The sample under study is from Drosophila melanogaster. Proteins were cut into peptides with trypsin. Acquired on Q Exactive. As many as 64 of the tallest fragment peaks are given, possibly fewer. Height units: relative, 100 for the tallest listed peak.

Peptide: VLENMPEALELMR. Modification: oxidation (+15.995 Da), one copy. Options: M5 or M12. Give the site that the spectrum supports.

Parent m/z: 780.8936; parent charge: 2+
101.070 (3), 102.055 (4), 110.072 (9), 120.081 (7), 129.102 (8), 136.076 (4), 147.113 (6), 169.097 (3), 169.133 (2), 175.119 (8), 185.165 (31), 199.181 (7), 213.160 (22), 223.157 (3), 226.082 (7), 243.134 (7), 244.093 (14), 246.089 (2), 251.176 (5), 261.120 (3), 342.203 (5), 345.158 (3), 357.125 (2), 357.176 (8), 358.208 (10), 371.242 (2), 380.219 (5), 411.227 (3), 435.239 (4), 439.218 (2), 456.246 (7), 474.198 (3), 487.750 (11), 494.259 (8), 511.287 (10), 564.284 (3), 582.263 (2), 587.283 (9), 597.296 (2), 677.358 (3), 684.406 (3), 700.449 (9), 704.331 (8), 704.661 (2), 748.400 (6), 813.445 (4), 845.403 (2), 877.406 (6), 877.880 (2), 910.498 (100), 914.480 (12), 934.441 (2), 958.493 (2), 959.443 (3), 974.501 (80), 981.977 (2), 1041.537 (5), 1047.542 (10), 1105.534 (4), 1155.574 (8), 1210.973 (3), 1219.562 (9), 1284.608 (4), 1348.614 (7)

The site is M12, that is, VLENMPEALELM(ox)R. ion(s): y8 2+ at 487.750, b5 at 587.283 and y8 at 974.501 | fits: M12 | does not fit: M5.

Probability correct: 0.99
Peaks accounted for: 175.119: y1, 435.239: y3, 564.284: y4, 677.358: y5, 748.400: y6, 439.218: y7 2+, 974.501: y8, 487.750: y8 2+, 1105.534: y9, 1219.562: y10, 1348.614: y11, 213.160: b2, 342.203: b3, 456.246: b4, 587.283: b5, 371.242: y3-CH4SO, 684.406: y6-CH4SO, 813.445: y7-CH4SO, 910.498: y8-CH4SO, 1041.537: y9-CH4SO, 1155.574: y10-CH4SO, 185.165: a2, 357.176: internal LEN, 102.055: Imm-E